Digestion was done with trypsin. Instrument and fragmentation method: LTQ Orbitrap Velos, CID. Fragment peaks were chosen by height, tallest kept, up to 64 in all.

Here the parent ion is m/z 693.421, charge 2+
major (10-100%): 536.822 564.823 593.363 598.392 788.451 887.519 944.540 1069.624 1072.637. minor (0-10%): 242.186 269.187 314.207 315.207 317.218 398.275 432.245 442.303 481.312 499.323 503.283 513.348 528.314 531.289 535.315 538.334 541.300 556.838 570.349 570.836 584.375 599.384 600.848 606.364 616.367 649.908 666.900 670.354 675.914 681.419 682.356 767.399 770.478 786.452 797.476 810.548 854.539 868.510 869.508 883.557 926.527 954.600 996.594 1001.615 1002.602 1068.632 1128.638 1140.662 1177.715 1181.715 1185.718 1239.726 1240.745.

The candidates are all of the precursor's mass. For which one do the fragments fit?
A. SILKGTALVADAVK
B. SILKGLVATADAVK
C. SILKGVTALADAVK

(C)

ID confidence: 99%
Annotation:
y3+	317.22
y4+	432.25
y5+	503.28
y6+	616.37
y8+	788.45
y9+	887.52
y10+	944.54
y11+	1072.64
y11++	536.82
y12+	1185.72
y12++	593.36
y13++	649.91
b3+	314.21
b4+	442.30
b5+	499.32
b6+	598.39
b8+	770.48
b9+	883.56
b10+	954.60
b11+	1069.62
b11++	535.32
b12+	1140.66
b12++	570.84
b13+	1239.73
y9-H2O+	869.51
y10-H2O+	926.53
b5-H2O+	481.31
int LK	242.19
int LKGV	398.28